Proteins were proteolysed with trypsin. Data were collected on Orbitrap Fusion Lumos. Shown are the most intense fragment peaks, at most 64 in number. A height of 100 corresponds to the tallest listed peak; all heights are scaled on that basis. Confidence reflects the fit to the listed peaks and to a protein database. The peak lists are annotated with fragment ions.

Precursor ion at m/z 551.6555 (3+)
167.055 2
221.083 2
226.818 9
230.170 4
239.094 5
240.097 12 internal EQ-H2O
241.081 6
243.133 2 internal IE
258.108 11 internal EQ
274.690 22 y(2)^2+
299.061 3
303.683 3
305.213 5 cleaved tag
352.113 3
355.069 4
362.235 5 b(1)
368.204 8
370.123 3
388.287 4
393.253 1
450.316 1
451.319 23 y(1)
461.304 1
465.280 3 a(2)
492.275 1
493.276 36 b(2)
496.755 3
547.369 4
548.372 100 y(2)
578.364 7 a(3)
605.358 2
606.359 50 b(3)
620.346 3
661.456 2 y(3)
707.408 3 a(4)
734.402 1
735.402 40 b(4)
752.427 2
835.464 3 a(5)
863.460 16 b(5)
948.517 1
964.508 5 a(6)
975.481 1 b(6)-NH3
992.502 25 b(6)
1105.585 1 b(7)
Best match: (tmtpro)-GMIEQEIPK(tmtpro) (prob. 0.99)
Mods: a TMTpro tag on the N-terminus and a TMTpro tag on K9
Molecular formula: C61[13C]14H127N13[15N]4O21S
Calculated monoisotopic mass: 1651.9464 Da
Precursor error: -1.1 ppm
Intensity explained: 82%
Measured neutral mass: 1651.945 Da
Cleavage: one end was not made by the enzyme